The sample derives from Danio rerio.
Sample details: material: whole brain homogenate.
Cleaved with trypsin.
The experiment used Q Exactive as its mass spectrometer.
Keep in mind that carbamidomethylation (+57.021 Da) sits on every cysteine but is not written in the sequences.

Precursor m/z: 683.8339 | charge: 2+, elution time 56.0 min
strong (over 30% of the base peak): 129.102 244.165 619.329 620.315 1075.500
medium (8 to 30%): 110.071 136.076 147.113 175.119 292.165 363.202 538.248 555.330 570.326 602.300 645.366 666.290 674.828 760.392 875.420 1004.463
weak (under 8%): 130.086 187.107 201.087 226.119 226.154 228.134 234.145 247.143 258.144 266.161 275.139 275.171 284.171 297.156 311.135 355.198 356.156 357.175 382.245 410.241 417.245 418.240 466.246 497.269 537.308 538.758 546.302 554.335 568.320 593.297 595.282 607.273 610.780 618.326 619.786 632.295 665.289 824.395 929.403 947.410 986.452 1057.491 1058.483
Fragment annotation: 147.113 = y1 +K, 418.240 = y3 +RD, 546.302 = y4 +Q, 645.366 = y5 +V, 760.392 = y6 +D, 875.420 = y7 +D, 1004.463 = y8 +E, 1075.500 = y9 +A, 538.248 = y9^2, 602.300 = y10^2 +K, 292.165 = b2 +YK, 363.202 = b3 +A, 607.273 = b5 +ED, 610.780 = b10^2, 129.102 = y1-H2O, 130.086 = y1-NH3, 986.452 = y8-H2O, 1057.491 = y9-H2O, 593.297 = y10-H2O^2, 275.139 = b2-NH3, 674.828 = parent-H2O^2, 136.076 = immonium Y
Likeliest peptide: YKAEDDVQRDK (99%)
Modifications: none | Share of listed intensity explained: 52% | Bonds covered: 9 of 10 | From protein: Heat shock cognate 71 kDa protein (hspa8, Q90473) | Protein positions: 525-535 | Measured neutral mass: 1365.653 Da | Residues whose order the peaks leave open: R9-D10